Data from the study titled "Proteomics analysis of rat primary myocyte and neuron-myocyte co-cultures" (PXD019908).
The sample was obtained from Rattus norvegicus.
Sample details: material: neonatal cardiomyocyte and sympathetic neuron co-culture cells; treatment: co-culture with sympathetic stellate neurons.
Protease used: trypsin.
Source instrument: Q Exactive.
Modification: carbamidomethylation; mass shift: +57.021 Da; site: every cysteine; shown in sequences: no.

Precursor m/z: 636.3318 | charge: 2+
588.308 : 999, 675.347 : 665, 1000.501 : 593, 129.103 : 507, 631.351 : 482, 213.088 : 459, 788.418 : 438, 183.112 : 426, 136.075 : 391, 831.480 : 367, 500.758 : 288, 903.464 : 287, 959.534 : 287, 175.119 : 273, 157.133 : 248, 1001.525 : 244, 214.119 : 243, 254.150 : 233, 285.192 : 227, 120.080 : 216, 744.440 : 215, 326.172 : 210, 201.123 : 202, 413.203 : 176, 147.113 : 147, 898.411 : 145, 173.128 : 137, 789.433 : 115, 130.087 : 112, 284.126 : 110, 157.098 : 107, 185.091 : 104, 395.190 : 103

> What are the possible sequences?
{"LSAPDLSPTGTGR": 0.99}

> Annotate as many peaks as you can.
y1 = 175.119, y6 = 588.308, y7 = 675.347, y8 = 788.418, y9 = 903.464, y10 = 1000.501, y10^2 = 500.758, b2 = 201.123, b2-H2O = 183.112, b3-H2O = 254.150, a2 = 173.128, internal SP-CO = 157.098, internal SP = 185.091, internal PD = 213.088, internal PDL = 326.172, internal PDLS = 413.203

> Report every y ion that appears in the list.
y1, y6, y7, y8, y9 and y10.

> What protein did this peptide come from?
Sorbin and SH3 domain containing 2 (Sorbs2, A0ABK0LBD9), residues 367 to 379.

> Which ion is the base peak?
m/z 588.308 = y6; the last 6 residues (PTGTGR), charge 1+.